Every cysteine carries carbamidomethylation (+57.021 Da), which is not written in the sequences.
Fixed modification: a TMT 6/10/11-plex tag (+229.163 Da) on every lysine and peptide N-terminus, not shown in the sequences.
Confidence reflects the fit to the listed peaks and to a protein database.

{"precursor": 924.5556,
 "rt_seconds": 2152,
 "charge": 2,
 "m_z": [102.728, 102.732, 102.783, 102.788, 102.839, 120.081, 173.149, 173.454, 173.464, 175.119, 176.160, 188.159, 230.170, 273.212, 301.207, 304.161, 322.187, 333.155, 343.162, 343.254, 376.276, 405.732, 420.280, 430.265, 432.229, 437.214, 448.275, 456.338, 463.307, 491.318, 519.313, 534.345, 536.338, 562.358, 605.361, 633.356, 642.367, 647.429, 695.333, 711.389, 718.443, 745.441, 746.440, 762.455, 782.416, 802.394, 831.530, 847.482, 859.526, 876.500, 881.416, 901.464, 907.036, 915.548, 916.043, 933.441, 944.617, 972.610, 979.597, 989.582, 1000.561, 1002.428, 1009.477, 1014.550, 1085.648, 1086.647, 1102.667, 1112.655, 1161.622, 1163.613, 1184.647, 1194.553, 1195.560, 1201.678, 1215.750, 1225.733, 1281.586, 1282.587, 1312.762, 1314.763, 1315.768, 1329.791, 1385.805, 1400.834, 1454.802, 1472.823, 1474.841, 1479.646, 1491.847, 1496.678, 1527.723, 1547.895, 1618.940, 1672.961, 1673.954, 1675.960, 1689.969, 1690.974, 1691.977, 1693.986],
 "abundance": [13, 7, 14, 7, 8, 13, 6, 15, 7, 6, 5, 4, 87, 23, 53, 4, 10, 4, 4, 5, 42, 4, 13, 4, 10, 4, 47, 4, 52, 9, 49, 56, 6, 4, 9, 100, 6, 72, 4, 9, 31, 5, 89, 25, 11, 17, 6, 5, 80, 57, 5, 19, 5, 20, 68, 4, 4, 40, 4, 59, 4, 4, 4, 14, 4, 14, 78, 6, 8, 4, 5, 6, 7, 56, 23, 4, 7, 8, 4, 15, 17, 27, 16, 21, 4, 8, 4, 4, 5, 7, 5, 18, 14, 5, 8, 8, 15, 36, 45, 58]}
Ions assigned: 376.276 y1+ +K | 463.307 y2+ +S | 534.345 y3+ +A | 647.429 y4+ +I | 762.455 y5+ +D | 876.500 y6+ +N | 989.582 y7+ +L | 1102.667 y8+ +L | 1215.750 y9+ +I | 1329.791 y10+ +N | 1400.834 y11+ +A | 1547.895 y12+ +F | 301.207 b1+ +A | 448.275 b2+ +F | 519.313 b3+ +A | 633.356 b4+ +N | 746.440 b5+ +I | 859.526 b6+ +L | 972.610 b7+ +L | 1086.647 b8+ +N | 1201.678 b9+ +D | 1314.763 b10+ +I | 1385.805 b11+ +A | 1472.823 b12+ +S | 1085.648 y8-NH3+ | 1312.762 y10-NH3+ | 430.265 b2-H2O+ | 1184.647 b9-NH3+ | 273.212 a1+ | 420.280 a2+ | 491.318 a3+ | 605.361 a4+ | 718.443 a5+ | 831.530 a6+ | 944.617 a7+ | 915.548 p-H2O++ | 916.043 p-NH3++ | 333.155 internal FAN | 343.162 internal LND | 120.081 imm F | 230.170 tag ion | 1315.768 b10+ 13C
Call: AFANILLNDIASK (confidence 0.99)
Chemical formula: C79[13C]8H144N18[15N]2O23
Matched intensity: 73%
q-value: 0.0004
From protein: Dynein axonemal heavy chain 12 (DNAH12, Q6ZR08)
Location: 486-498
Organism: Homo sapiens
Probably mixed in: SDPLCVLFLNTSGQQWYEVER, 3+, precursor 924.13. Ions: 175.119 y1+ | 304.161 y2+ | 432.229 b2+ | 642.367 b4+ | 695.333 y5+ | 802.394 b5+ | 881.416 y6+ | 901.464 b6+ | 1009.477 y7+ | 1014.550 b7+ | 1161.622 b8+ | 1194.553 y9+ | 1281.586 y10+ | 1496.678 y12+

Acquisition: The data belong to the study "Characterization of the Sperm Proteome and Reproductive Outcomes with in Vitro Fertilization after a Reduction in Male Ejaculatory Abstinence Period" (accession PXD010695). The sample material stems from Homo sapiens. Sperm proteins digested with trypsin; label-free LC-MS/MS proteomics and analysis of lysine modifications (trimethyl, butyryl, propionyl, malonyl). The digesting enzyme was trypsin. Fragmentation: HCD; instrument: Orbitrap Fusion.